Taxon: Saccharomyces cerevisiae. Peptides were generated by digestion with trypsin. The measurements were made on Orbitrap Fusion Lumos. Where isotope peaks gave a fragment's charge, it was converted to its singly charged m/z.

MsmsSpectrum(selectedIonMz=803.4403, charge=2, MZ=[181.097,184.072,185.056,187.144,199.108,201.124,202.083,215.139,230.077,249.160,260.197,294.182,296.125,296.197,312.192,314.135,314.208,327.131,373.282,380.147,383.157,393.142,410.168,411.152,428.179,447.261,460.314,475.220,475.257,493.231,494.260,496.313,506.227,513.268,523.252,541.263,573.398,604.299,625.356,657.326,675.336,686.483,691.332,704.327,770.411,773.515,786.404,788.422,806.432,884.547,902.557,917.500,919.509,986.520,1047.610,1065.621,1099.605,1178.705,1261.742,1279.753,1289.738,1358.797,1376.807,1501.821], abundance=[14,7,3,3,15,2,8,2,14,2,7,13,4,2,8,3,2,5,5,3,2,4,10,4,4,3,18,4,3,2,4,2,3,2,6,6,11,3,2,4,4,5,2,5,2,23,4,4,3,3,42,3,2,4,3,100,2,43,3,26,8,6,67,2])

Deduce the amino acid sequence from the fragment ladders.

A precursor at m/z 803.4403 with charge 2+ means a neutral mass of 1604.866 Da.

y series (read from the C-terminus; start 19.018, water plus a proton):
y2 260.197: +241.179 = maybe K + L/I; order not shown
y3 373.282: +113.085 = L/I
y4 460.314: +87.032 = S
y5 573.398: +113.084 = L/I
y6 686.483: +113.085 = L/I
y7 773.515: +87.032 = S
y8 902.557: +129.042 = E
y9 1065.621: +163.064 = Y
y10 1178.705: +113.084 = L/I
y11 1279.753: +101.048 = T
y12 1376.807: +97.054 = P
What remains between the final y ion and the whole peptide (MH+)? 229.07 = maybe D + N; order not shown

b ions in order from the N-terminus, measured from a proton (1.007):
b2 230.077: +229.070 = maybe D + N; order not shown
b3 327.131: +97.054 = P
b4 428.179: +101.048 = T
b5 541.263: +113.084 = L/I
b6 704.327: +163.064 = Y

So far the sequence reads [gap 229.070]PTLYESLLSL[gap 241.179], with masses in place of the unread parts. Read L as L or I.

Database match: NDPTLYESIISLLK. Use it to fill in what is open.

229.070: ND, 229.070 by calculation
241.179: LK, 241.179 by calculation
Its calculated mass is 1604.866 Da, and the precursor gives 1604.866.

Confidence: confident, 99%
Ions assigned: int PT-H2O at 181.097, int TL-CO at 187.144, int PT at 199.108, int SI at 201.124, a2+ at 202.083, int TL at 215.139, b2+ at 230.077, y2+ at 260.197, int PTL-H2O at 294.182, int DPT-H2O at 296.125, int SII-H2O at 296.197, int PTL at 312.192, int DPT at 314.135, int SII at 314.208, b3+ at 327.131, y3+ at 373.282, int YES at 380.147, b4-H2O+ at 410.168, b4-NH3+ at 411.152, b4+ at 428.179, y4+ at 460.314, int PTLY at 475.257, int LYES at 493.231, a5+ at 513.268, b5-H2O+ at 523.252, b5+ at 541.263, y5+ at 573.398, int PTLYE at 604.299, y6+ at 686.483, int PTLYES at 691.332, b6+ at 704.327, y7+ at 773.515, y8-H2O+ at 884.547, y8+ at 902.557, y9-H2O+ at 1047.610, y9+ at 1065.621, y10+ at 1178.705, y11-H2O+ at 1261.742, y11+ at 1279.753, y12-H2O+ at 1358.797, y12+ at 1376.807